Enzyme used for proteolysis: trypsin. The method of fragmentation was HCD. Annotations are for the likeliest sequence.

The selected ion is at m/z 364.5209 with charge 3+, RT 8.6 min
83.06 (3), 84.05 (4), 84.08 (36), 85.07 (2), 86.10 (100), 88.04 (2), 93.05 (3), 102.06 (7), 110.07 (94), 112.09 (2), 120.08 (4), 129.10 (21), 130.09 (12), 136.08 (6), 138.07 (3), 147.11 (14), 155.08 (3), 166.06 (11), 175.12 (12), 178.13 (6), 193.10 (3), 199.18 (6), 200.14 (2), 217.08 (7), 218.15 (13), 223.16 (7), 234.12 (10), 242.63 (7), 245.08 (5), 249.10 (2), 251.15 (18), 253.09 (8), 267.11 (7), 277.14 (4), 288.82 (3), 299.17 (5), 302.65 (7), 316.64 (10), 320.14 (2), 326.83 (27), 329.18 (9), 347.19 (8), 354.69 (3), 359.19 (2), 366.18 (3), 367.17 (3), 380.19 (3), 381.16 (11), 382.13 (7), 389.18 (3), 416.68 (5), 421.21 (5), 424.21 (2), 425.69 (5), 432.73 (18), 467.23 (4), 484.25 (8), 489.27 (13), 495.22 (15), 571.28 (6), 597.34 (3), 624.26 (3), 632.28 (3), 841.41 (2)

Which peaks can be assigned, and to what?
y1 at 147.11, y2 at 218.15, y3 at 347.19, y4 at 484.25, y4(2+) at 242.63, y5 at 597.34, y5(2+) at 299.17, y7 at 841.41, y7(2+) at 421.21, y8(3+) at 326.83, b2 at 251.15, b3 at 366.18, b4 at 495.22, y1-H2O at 129.10, y1-NH3 at 130.09, y2-H2O at 200.14, y3-H2O at 329.18, y4-NH3 at 467.23, y6-H2O(2+) at 354.69, a2 at 223.16, int. DE-CO at 217.08, int. DE at 245.08, int. HE-H2O at 249.10, int. HD at 253.09, int. HE at 267.11, int. ELH at 380.19, int. HDE at 382.13, imm(E-H2O) at 84.05, imm(K-NH3) at 84.08, imm(L/I) at 86.10, imm(D) at 88.04, imm(E) at 102.06, imm(H) at 110.07

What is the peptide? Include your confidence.
LHDELHEAK
Match confidence: 99%
Other possibilities: -